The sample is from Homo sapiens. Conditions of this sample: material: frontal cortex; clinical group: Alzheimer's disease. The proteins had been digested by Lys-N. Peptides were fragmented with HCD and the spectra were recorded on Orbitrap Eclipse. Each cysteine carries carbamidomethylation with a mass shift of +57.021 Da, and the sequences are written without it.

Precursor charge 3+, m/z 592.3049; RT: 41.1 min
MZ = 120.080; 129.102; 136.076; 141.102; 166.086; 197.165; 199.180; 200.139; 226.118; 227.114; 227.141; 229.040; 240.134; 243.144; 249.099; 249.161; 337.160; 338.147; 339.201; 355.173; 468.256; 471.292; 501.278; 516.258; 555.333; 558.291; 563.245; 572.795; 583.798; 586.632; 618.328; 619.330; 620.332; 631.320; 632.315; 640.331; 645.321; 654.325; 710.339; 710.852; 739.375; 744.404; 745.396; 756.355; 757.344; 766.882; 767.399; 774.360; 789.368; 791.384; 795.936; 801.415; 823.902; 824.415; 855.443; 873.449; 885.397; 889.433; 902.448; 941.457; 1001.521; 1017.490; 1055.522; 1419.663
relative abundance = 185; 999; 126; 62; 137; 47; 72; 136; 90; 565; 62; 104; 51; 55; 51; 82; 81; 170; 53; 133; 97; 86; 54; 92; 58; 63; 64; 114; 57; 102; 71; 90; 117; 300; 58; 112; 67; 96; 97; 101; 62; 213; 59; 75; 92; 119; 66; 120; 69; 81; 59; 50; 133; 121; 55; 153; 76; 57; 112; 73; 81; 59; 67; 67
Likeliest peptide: KNLSDSEKELYIQHA
Conf.: very high, 99%
Modified residues: none | Calculated mass: 1773.8897 Da | Mass error: +1.8 ppm | Share of listed intensity explained: 48% | Cleavages seen: 12 of 14 | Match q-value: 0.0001 | From protein: Transcription factor A, mitochondrial (TFAM, Q00059) | Location: 190-204 | Organism: Homo sapiens
Assignments:
ion	m/z
y2	227.11
y3	355.17
y4	468.26
y5	631.32
y6	744.40
y7	873.45
y8²⁺	501.28
y12	1419.66
y12²⁺	710.34
y13²⁺	766.88
y14²⁺	823.90
b2	243.14
b5	558.29
b6	645.32
b7	774.36
b8	902.45
b9²⁺	516.26
b10²⁺	572.80
b11²⁺	654.33
y3-H2O	337.16
y3-NH3	338.15
y7-H2O	855.44
b2-NH3	226.12
b3-NH3	339.20
b7-H2O	756.36
b7-NH3	757.34
prec-NH3³⁺	586.63
immonium Y	136.08